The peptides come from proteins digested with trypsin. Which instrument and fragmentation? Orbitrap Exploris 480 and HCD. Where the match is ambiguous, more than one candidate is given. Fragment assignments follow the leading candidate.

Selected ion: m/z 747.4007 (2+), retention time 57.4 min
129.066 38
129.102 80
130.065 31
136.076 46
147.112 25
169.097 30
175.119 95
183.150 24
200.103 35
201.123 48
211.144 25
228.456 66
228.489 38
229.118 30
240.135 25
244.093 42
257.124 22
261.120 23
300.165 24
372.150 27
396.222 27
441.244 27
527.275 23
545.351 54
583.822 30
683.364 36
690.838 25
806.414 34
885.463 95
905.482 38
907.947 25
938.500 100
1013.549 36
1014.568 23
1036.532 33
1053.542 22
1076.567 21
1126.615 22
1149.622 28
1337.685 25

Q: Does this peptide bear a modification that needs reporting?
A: No, none.

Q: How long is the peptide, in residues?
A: It contains 14 residues.

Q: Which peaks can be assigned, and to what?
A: 175.12 y1 +R, 545.35 y4 +ITR, 1053.54 y8, 527.28 y8++, 583.82 y9++ +L, 683.36 y12++ +AGA, 129.07 b2 +GA, 200.10 b3 +A, 257.12 b4 +G, 441.24 b6 +AL, 806.41 y6-NH3, 905.48 y7-NH3, 1036.53 y8-NH3, 1149.62 y9-NH3, 136.08 imm Y

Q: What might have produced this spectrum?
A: GAAGALMVYDITRR - 0.99

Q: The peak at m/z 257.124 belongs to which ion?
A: m/z 257.124, ion b4, the first 4 residues (GAAG), charge 1+.

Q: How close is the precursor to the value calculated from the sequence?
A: Using the theoretical m/z of 747.3983, one obtains an error of +3.2 ppm.

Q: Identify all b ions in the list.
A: b2, b3, b4 and b6.